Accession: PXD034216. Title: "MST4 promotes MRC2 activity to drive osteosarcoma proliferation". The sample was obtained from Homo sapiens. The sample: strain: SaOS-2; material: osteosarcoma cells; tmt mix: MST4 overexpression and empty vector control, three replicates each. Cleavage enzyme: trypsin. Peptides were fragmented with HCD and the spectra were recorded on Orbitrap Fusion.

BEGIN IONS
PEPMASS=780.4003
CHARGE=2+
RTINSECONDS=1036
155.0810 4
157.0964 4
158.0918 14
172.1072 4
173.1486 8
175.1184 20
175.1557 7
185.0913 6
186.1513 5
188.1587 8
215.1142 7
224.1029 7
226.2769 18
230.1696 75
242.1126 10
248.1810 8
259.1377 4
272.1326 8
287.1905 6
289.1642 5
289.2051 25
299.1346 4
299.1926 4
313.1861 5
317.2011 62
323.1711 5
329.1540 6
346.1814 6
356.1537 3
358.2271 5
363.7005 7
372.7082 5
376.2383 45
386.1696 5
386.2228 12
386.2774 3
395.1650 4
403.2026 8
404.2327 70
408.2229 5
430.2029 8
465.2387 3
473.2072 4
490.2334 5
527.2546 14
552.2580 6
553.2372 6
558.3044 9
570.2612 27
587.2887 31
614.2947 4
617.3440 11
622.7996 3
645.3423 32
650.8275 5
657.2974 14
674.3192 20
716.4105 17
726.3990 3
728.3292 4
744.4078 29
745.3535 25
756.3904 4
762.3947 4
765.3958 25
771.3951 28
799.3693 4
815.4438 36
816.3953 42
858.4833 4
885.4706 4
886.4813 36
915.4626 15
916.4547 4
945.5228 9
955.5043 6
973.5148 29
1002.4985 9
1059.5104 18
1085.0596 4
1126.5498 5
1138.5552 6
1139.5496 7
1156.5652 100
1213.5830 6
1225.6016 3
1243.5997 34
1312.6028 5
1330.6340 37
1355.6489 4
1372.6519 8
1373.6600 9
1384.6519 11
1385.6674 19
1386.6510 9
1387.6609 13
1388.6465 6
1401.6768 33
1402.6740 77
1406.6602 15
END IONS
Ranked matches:
#1 (tmt)-SSPGSVAASPSGGGGR: 0.99
PTMs: a TMT 6/10/11-plex tag on the N-terminus
Formula: C60[13C]4H107N20[15N]O24
Theoretical neutral mass: 1558.7902 Da
Explained intensity: 70%
Bond coverage: 14 of 15
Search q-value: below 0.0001
From protein: Oxysterol-binding protein-related protein 10 (OSBPL10, Q9BXB5)
Precursor neutral mass: 1558.786 Da
Order taken from the database: none
Ion assignments: 1156.5652 (y14), 230.1696 (cleaved tag), 404.2327 (b2), 317.2011 (b1), 376.2383 (a2), 816.3953 (y10), 886.4813 (b8), 815.4438 (b7), 1243.5997 (y15), 645.3423 (b5), 587.2887 (y7), 973.5148 (b9), 744.4078 (b6), 771.3951 (precursor-H2O++), 570.2612 (y7-NH3), 289.2051 (a1), 745.3535 (y9), 175.1184 (y1), 674.3192 (y8), 1385.6674 (b15), 1059.5104 (y13), 716.4105 (a6), 915.4626 (y11), 158.0918 (y1-NH3), 657.2974 (y8-NH3), 386.2228 (b2-H2O), 617.3440 (a5), 242.1126 (int. SPG), 1002.4985 (y12), 558.3044 (b4), 945.5228 (a9), 403.2026 (y5), 272.1326 (y3-NH3), 224.1029 (int. SPG-H2O), 1139.5496 (y14-NH3), 215.1142 (y2-NH3), 329.1540 (y4-NH3), 955.5043 (b9-H2O), 185.0913 (int. SP), 346.1814 (y4), 1138.5552 (y14-H2O), 289.1642 (y3), 490.2334 (y6), 299.1346 (int. PSGG), 473.2072 (y6-NH3), 858.4833 (a8), 799.3693 (y10-NH3), 728.3292 (y9-NH3), 155.0810 (int. PG), 157.0964 (int. SP-CO), 1225.6016 (y15-H2O), 726.3990 (b6-H2O), 356.1537 (int. PSGGG)